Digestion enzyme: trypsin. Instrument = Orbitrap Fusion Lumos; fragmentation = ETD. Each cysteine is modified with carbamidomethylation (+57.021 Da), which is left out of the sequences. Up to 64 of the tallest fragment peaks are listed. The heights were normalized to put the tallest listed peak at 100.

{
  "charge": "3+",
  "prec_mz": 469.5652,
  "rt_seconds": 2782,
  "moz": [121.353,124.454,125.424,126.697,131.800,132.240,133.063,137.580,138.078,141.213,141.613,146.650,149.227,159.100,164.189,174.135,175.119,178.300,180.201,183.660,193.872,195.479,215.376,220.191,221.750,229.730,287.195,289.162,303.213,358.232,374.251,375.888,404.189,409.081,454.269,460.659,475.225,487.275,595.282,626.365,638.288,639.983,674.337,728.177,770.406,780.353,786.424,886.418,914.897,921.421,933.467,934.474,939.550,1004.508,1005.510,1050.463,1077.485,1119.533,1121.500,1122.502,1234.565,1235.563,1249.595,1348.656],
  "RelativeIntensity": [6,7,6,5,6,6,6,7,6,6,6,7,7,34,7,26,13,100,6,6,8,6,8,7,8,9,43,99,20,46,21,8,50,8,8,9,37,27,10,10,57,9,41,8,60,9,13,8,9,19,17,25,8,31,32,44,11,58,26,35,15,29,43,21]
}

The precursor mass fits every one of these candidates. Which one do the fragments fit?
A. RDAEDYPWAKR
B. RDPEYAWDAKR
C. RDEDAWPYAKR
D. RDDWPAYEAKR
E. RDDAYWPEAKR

The answer is RDDAYWPEAKR, option E. c and z ions that find a matching peak: 10 for A, 10 for B, 10 for C, 14 for D and 18 for E.

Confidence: 99%
Peak assignments: 175.119 [y1]; 303.213 [y2]; 374.251 [y3]; 786.424 [y6]; 159.100 [z1]; 287.195 [z2]; 358.232 [z3]; 487.275 [z4]; 770.406 [z6]; 933.467 [z7]; 1004.508 [z8]; 1119.533 [z9]; 1234.565 [z10]; 174.135 [c1]; 289.162 [c2]; 404.189 [c3]; 475.225 [c4]; 638.288 [c5]; 921.421 [c7]; 1050.463 [c8]; 1121.500 [c9]; 1249.595 [c10]; 934.474 [z7+H]; 1005.510 [z8+H]; 1235.563 [z10+H]; 1122.502 [c9 13C]